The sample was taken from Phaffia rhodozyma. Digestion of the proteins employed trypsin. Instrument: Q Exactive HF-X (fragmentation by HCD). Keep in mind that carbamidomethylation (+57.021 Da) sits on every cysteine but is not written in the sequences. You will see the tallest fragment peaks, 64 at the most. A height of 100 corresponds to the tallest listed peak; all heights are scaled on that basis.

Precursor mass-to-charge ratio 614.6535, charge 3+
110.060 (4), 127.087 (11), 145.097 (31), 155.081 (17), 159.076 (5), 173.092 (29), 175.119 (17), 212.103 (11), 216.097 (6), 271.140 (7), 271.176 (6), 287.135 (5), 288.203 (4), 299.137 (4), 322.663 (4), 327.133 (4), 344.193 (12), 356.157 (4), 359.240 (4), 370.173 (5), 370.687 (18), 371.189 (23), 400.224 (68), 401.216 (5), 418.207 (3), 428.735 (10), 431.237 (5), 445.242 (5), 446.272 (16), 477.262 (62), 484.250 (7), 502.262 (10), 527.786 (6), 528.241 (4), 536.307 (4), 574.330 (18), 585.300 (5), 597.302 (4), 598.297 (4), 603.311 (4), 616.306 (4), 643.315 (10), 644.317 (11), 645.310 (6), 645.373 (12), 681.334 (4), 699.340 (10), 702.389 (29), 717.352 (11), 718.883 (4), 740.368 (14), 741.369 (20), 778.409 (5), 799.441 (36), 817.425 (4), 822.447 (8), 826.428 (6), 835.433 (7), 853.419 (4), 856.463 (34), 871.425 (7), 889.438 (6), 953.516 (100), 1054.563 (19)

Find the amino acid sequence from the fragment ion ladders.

The precursor at m/z 614.6535, charge 3+, has a neutral mass of 1840.939 Da.

y ladder as read from the C-terminus, with water plus a proton (19.018) as the base:
y1 175.119: +156.101 = R
y2 288.203: +113.084 = L/I
y3 359.240: +71.037 = A
y4 446.272: +87.032 = S
y5 574.330: +128.058 = Q
y6 645.373: +71.043 = A
y7 702.389: +57.016 = G
y8 799.441: +97.052 = P
y9 856.463: +57.022 = G
y10 953.516: +97.053 = P
y11 1054.563: +101.047 = T
Interval from the last y ion to the full peptide (MH+): 787.38 = a stretch of undetermined residues

Series: b; read from: N-terminus; start: a proton (1.007):
b2 173.092: +172.085 = perhaps A + T (order unknown)
b(n) 287.135: +114.043 = tentatively N, or G + G
b(n) 889.438: +602.303 = a stretch of undetermined residues

Joining the ladders at b 287.135 and y 1054.563: 501.26 = a stretch of undetermined residues

Combined: {172.085}{114.043}{501.26}TPGPGAQSALR. These steps give only the mass of each gap. Read L as L or I.

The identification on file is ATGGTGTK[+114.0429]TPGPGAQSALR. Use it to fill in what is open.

Gap 172.085 -> AT (172.085)
Gap 114.043 -> GG (114.043)
Gap 501.26 -> TGTK[+114.0429] (501.255)
Its calculated mass is 1840.939 Da, and the precursor gives 1840.939.

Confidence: 99%
Peaks accounted for: y1 175.119; y2 288.203; y3 359.240; y4 446.272; y5 574.330; y6 645.373; y7 702.389; y8 799.441; y8 2+ 400.224; y9 856.463; y9 2+ 428.735; y10 953.516; y10 2+ 477.262; y11 1054.563; y11 2+ 527.786; y15 2+ 778.409; y17 2+ 835.433; b2 173.092; b4 287.135; b9 889.438; y2-NH3 271.176; y14-H2O 2+ 718.883; y17-H2O 2+ 826.428; b2-H2O 155.081; b3-H2O 212.103; b5-H2O 370.173; b7-H2O 528.241; b9-H2O 871.425; a2 145.097; internal TG 159.076; internal QS 216.097; internal TK[+114.0429] 344.193; internal GTK[+114.0429] 401.216; internal TK[+114.0429]T 445.242; internal TGTK[+114.0429] 502.262